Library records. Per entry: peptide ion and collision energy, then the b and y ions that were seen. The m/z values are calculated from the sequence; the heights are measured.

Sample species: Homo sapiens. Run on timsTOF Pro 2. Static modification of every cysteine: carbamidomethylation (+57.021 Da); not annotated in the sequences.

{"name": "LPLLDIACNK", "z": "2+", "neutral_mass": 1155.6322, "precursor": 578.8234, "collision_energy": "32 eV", "data": [[211.144, 397, "b2+"], [261.156, 171, "y2+"], [324.228, 585, "b3+"], [720.334, 1000, "y6+"], [833.419, 880, "y7+"], [946.503, 680, "y8+"], [1043.555, 564, "y9+"]]}

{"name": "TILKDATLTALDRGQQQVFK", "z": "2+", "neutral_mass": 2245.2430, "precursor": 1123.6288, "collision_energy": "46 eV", "data": [[743.430, 800, "b7+"], [834.447, 244, "y7+"], [957.562, 467, "b9+"], [990.548, 700, "y8+"], [1028.599, 367, "b10+"], [1141.683, 1000, "b11+"]]}

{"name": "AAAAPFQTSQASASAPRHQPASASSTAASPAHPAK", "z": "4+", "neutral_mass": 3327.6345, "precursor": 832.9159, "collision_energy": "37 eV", "data": [[285.156, 1000, "b4+"], [315.203, 327, "y3+"], [598.307, 782, "y13++"], [620.352, 891, "y6+"], [657.336, 718, "b7+"], [707.383, 555, "y7+"], [849.458, 754, "y9+"], [939.964, 455, "b19++"], [950.505, 636, "y10+"], [985.004, 545, "y20++"], [1037.537, 391, "y11+"], [1064.038, 736, "y22++"], [1178.591, 673, "y25++"], [1439.197, 636, "b31++"]]}

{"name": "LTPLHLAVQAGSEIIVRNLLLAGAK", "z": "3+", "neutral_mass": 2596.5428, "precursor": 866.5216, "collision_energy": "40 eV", "data": [[423.266, 552, "b8++"], [459.293, 448, "y5+"], [562.335, 425, "b5+"], [572.377, 621, "y6+"], [584.382, 621, "y11++"], [640.924, 569, "y12++"], [675.419, 661, "b6+"], [746.456, 391, "b7+"], [772.446, 517, "b15++"], [777.472, 581, "y15++"], [812.991, 575, "y16++"], [845.524, 1000, "b8+"], [877.020, 391, "y17++"], [926.554, 264, "y18++"], [955.605, 552, "y9+"], [957.052, 362, "b18++"], [962.073, 914, "y19++"], [973.583, 368, "b9+"], [1013.594, 460, "b19++"], [1018.615, 581, "y20++"], [1070.136, 414, "b20++"], [1087.144, 615, "y21++"], [1126.678, 448, "b21++"], [1143.686, 517, "y22++"], [1192.213, 414, "y23++"]]}

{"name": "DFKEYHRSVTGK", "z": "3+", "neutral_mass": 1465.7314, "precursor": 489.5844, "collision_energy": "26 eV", "data": [[392.725, 773, "y7++"], [474.257, 633, "y8++"], [491.282, 561, "y5+"], [538.778, 609, "y9++"], [581.786, 609, "b9++"], [602.825, 1000, "y10++"], [647.383, 464, "y6+"], [660.820, 584, "b11++"], [676.359, 551, "y11++"], [947.506, 261, "y8+"]]}

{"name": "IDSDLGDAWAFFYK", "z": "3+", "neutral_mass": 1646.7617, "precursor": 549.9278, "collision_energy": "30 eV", "data": [[229.118, 285, "b2+"], [310.176, 1000, "y2+"], [457.245, 1000, "y3+"], [604.313, 545, "y4+"], [675.350, 431, "y5+"], [787.347, 455, "b8+"], [861.429, 398, "y6+"]]}

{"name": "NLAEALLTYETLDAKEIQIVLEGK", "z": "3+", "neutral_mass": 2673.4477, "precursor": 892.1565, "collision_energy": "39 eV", "data": [[204.134, 624, "y2+"], [228.134, 571, "b2+"], [299.171, 635, "b3+"], [428.214, 518, "b4+"], [446.261, 382, "y4+"], [499.251, 935, "b5+"], [545.329, 718, "y5+"], [612.335, 541, "b6+"], [658.413, 329, "y6+"], [671.882, 535, "y12++"], [725.419, 488, "b7+"], [778.948, 506, "y14++"], [786.472, 477, "y7+"], [826.467, 700, "b8+"], [925.001, 465, "y16++"], [975.525, 782, "y17++"], [1009.028, 647, "b18++"], [1032.067, 212, "y18++"], [1088.609, 741, "y19++"], [1124.128, 835, "y20++"], [1156.694, 124, "y10+"], [1188.649, 1000, "y21++"], [1224.168, 518, "y22++"], [1227.731, 124, "y11+"], [1342.758, 300, "y12+"]]}

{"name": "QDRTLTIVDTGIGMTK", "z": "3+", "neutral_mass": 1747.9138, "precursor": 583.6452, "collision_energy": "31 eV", "data": [[248.160, 58, "y2+"], [307.666, 111, "b5++"], [354.191, 92, "y7++"], [358.190, 203, "b6++"], [379.201, 81, "y3+"], [400.194, 101, "b3+"], [414.732, 195, "b7++"], [436.222, 346, "y4+"], [461.239, 89, "y9++"], [464.267, 85, "b8++"], [501.242, 264, "b4+"], [521.780, 88, "b9++"], [549.307, 167, "y5+"], [572.304, 105, "b10++"], [600.815, 60, "b11++"], [606.328, 265, "y6+"], [614.326, 115, "b5+"], [657.357, 77, "b12++"], [675.371, 67, "y13++"], [685.867, 76, "b13++"], [707.376, 654, "y7+"], [715.373, 965, "b6+"], [751.388, 157, "b14++"], [753.421, 65, "y14++"], [810.935, 116, "y15++"], [822.403, 1000, "y8+"], [828.457, 850, "b7+"], [921.471, 634, "y9+"], [927.526, 89, "b8+"], [1034.555, 100, "y10+"], [1042.553, 85, "b9+"], [1135.603, 54, "y11+"], [1200.622, 66, "b11+"], [1370.727, 36, "b13+"]]}

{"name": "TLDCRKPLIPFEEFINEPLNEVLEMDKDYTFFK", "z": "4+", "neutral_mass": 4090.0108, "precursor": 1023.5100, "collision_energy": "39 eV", "data": [[441.250, 291, "y3+"], [474.745, 693, "y7++"], [549.310, 743, "b9++"], [705.361, 374, "y5+"], [768.376, 654, "y12++"], [800.414, 659, "b13++"], [873.948, 520, "b14++"], [930.490, 497, "b15++"], [948.483, 625, "y7+"], [994.987, 458, "y16++"], [1052.033, 1000, "b17++"], [1097.614, 156, "b9+"], [1116.530, 553, "y18++"], [1173.072, 145, "y19++"], [1194.550, 402, "y9+"], [1449.183, 430, "y23++"]]}

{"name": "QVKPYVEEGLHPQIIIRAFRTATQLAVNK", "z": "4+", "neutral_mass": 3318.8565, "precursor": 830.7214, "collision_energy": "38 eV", "data": [[228.134, 878, "b2+"], [261.156, 710, "y2+"], [356.229, 748, "b3+"], [360.224, 695, "y3+"], [431.261, 824, "y4+"], [616.345, 466, "b5+"], [640.835, 1000, "b11++"], [972.081, 817, "y17++"], [1020.607, 588, "y18++"], [1089.137, 595, "y19++"], [1238.711, 69, "y22++"], [1352.766, 550, "y24++"], [1434.298, 664, "y25++"]]}

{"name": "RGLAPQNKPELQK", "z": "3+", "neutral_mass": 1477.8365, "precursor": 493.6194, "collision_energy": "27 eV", "data": [[259.153, 336, "y4++"], [275.171, 223, "y2+"], [307.679, 391, "y5++"], [312.185, 223, "b6++"], [327.214, 226, "b3+"], [371.727, 325, "y6++"], [388.255, 388, "y3+"], [398.251, 458, "b4+"], [428.748, 441, "y7++"], [495.304, 270, "b5+"], [517.298, 330, "y4+"], [541.304, 249, "y9++"], [546.301, 513, "b10++"], [602.844, 206, "b11++"], [614.351, 1000, "y5+"], [623.362, 388, "b6+"], [666.873, 241, "b12++"], [737.405, 412, "b7+"], [742.446, 267, "y6+"], [856.489, 212, "y7+"], [865.500, 101, "b8+"], [984.547, 249, "y8+"], [1081.600, 142, "y9+"]]}

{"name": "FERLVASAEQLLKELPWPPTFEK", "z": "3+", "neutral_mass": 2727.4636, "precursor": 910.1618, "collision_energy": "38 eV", "data": [[277.118, 638, "b2+"], [621.324, 419, "y5+"], [622.322, 369, "y10++"], [718.377, 600, "y6+"], [863.482, 562, "y14++"], [864.488, 550, "b15++"], [913.015, 150, "b16++"], [1001.509, 381, "y8+"], [1003.521, 56, "b9+"], [1006.054, 562, "b17++"], [1114.593, 475, "y9+"], [1131.579, 1000, "b10+"], [1148.633, 381, "y20++"], [1244.663, 450, "b11+"]]}

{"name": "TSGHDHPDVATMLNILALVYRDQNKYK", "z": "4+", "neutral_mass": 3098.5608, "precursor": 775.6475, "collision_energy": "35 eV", "data": [[310.176, 185, "y2+"], [383.167, 502, "b4+"], [424.170, 278, "b8++"], [438.271, 349, "y3+"], [473.704, 513, "b9++"], [498.194, 491, "b5+"], [509.223, 687, "b10++"], [557.786, 185, "y8++"], [559.747, 495, "b11++"], [607.320, 748, "y9++"], [625.267, 516, "b12++"], [635.253, 509, "b6+"], [663.862, 402, "y10++"], [681.809, 448, "b13++"], [699.380, 434, "y11++"], [732.306, 214, "b7+"], [738.830, 384, "b14++"], [755.922, 477, "y12++"], [795.372, 608, "b15++"], [795.400, 274, "y6+"], [812.464, 719, "y13++"], [847.333, 78, "b8+"], [869.486, 1000, "y14++"], [887.433, 587, "b17++"], [926.028, 327, "y15++"], [946.401, 203, "b9+"], [991.548, 555, "y16++"], [1017.438, 374, "b10+"], [1042.072, 281, "y17++"], [1077.591, 288, "y18++"], [1114.564, 75, "y8+"], [1118.486, 253, "b11+"], [1233.165, 271, "y21++"], [1249.527, 463, "b12+"], [1274.634, 221, "b23++"], [1362.611, 260, "b13+"], [1476.654, 320, "b14+"]]}

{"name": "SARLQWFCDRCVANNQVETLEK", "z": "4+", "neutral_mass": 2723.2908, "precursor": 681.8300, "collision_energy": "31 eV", "data": [[490.287, 808, "y4+"], [556.320, 62, "b5+"], [573.293, 918, "y10++"], [619.330, 692, "y5+"], [718.398, 390, "y6+"], [740.832, 1000, "b11++"], [742.399, 192, "b6+"], [790.366, 692, "b12++"], [838.407, 658, "y14++"], [846.457, 452, "y7+"], [882.906, 397, "b14++"], [889.468, 685, "b7+"], [960.500, 329, "y8+"], [991.957, 527, "y16++"], [1053.491, 891, "b17++"]]}